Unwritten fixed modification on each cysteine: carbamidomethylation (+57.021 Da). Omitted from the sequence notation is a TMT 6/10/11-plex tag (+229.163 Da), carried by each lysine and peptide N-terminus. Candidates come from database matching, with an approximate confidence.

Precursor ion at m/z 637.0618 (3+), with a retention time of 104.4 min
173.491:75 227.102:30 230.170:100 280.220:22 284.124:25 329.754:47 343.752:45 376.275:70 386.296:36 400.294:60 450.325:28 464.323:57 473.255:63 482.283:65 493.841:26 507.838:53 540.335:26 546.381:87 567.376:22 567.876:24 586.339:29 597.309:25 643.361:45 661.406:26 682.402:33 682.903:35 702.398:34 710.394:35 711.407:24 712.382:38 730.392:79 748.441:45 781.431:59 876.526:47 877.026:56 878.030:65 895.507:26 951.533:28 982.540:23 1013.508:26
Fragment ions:
- 230.170: intact tag
- 343.752: b_2^2
- 376.275: y_1
- 400.294: b_3^2
- 464.323: b_4^2
- 507.838: b_5^2
- 546.381: y_3
- 661.406: y_4
- 682.402: b_8^2
- 682.903: b_8^2 iso1
- 702.398: b_9-17^2
- 748.441: y_5
- 895.507: y_6
- 982.540: y_7
Assignment: KVLQSFSDGLK
P(correct): 0.99
Formula: C79[13C]12H152N17[15N]3O23; Theoretical neutral mass: 1908.1653 Da; Intensity explained: 40%; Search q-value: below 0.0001; Order not shown by the fragments: K1-V2, G9-L10
Further peaks fit a co-eluting peptide: QDLGSPEGIALDHLGR, charge 3, m/z 636.34; its peaks: b_2 473.255, y_4 482.283, b_3 586.339, y_5 597.309, b_4 643.361, y_6 710.394, b_5 730.392, y_7 781.431, y_9 951.533, b_8 1013.508

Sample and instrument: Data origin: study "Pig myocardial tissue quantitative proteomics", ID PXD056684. Species of origin: Sus scrofa domesticus. The study asks how low cumulative doses of doxorubicin affect the myocardium of pigs with pre-existing left ventricular pressure overload from aortic banding. Sixteen pigs were split into control, doxorubicin, banding and banding plus doxorubicin groups, and the heart tissue was analysed by TMT10plex quantitative proteomics, with groups mixed within each multiplex run. Sample details: strain: Large White; material: myocardial tissue. The peptides result from digestion with trypsin. Instrument = Orbitrap Fusion; fragmentation = HCD.